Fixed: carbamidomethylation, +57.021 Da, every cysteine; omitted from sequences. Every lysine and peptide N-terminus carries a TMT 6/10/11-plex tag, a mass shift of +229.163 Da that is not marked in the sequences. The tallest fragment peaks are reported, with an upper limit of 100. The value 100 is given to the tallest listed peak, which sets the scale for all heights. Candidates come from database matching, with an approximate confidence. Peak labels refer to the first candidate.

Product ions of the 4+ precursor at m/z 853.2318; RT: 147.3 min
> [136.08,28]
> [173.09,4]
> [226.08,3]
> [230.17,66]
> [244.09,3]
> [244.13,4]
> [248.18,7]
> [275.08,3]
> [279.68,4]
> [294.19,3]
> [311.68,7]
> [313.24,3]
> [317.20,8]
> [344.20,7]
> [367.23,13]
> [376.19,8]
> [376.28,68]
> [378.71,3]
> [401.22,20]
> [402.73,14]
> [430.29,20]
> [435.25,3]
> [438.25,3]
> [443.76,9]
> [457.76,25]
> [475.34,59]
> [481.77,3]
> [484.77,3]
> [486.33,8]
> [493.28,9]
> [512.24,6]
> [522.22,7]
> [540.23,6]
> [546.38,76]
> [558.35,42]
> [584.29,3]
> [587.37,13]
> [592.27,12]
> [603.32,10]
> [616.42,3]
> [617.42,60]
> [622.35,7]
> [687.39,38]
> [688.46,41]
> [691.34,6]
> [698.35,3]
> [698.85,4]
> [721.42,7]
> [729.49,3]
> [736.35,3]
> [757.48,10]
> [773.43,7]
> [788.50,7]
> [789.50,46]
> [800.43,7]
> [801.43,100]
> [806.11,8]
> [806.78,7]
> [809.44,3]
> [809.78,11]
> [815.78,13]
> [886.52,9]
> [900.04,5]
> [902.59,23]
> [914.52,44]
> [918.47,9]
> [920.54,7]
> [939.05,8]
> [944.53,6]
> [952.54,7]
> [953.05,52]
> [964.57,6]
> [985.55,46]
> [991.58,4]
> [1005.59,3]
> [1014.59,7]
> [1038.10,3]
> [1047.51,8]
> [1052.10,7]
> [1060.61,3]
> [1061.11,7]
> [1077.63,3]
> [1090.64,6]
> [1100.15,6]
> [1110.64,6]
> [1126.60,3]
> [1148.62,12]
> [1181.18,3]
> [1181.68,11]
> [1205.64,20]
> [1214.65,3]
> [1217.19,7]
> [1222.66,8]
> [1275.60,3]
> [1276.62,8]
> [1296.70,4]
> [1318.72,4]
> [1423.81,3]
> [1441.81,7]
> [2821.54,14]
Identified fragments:
- 801.43: b5
- 546.38: y3
- 376.28: y1
- 230.17: cleaved tag
- 617.42: y4
- 475.34: y2
- 953.05: b13++
- 985.55: b7
- 789.50: y6
- 914.52: b6
- 558.35: b3
- 688.46: y5
- 687.39: b4
- 136.08: imm. Y
- 902.59: y7
- 430.29: b2
- 1205.64: b9
- 587.37: int. TQK
- 1148.62: b8
- 886.52: a6
- 317.20: b1
- 486.33: int. QK
- 773.43: a5
- 1441.81: y12-CH4SO
- 1052.10: b15++
- 944.53: b13-NH3++
- 173.09: int. TA
- 1318.72: b10
- 244.13: int. TAA
- 244.09: int. EN
- 226.08: int. EN-H2O
Best hit: SLQENIAYGLTQKPTM(ox)EEITAAAVK, probability 90%
PTMs: oxidation on M16
Chemical formula: C142[13C]12H256N33[15N]3O47S
Theoretical neutral mass: 3408.8783 Da
Precursor error: +5.8 ppm
Matched intensity: 67%
Cleavages seen: 19 of 24
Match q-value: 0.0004
From protein: Antigen peptide transporter 1 (TAP1, Q03518)
Protein positions: 594-618
Taxon: Homo sapiens
Measured neutral mass: 3408.898 Da

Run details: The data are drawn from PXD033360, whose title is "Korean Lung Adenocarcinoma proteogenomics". Sample from Homo sapiens. Conditions of this sample: material: lung tissue; clinical group: never-smoker lung adenocarcinoma without EGFR or ALK alteration; extract: tryptic peptides, high-pH reversed-phase fraction, global proteome; fraction: 8. Proteolysis was carried out with trypsin. Setup: Q Exactive, HCD.